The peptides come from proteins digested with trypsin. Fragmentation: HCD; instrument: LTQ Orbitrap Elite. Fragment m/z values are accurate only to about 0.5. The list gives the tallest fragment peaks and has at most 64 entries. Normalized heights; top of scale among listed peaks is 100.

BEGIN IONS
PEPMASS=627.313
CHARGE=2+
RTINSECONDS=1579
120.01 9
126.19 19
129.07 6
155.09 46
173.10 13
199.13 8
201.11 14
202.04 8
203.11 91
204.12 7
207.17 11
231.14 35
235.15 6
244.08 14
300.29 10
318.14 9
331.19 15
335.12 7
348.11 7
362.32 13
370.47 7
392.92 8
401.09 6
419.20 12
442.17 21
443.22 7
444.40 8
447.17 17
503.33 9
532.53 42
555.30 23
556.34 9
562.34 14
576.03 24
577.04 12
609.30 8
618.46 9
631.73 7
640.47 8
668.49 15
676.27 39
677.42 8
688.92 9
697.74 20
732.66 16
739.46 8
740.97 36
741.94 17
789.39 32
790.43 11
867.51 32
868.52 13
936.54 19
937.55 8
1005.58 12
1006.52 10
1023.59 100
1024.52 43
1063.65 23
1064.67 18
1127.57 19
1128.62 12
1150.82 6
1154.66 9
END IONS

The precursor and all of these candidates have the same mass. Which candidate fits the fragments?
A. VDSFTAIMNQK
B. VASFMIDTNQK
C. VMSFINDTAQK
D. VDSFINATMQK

Answer C: VMSFINDTAQK.

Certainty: near certain, 99%
What each peak is: 120.01 = Imm-F | 129.07 = y1-H2O | 203.11 = a2 | 231.14 = b2 | 300.29 = b3-H2O | 318.14 = b3 | 447.17 = y4 or b4-H2O | 562.34 = y5 | 618.46 = precursor-H2O 2+ | 676.27 = y6 | 677.42 = y6 13C | 789.39 = y7 | 790.43 = y7 13C | 936.54 = y8 | 937.55 = y8 13C | 1005.58 = y9-H2O | 1023.59 = y9 | 1024.52 = y9 13C | 1154.66 = y10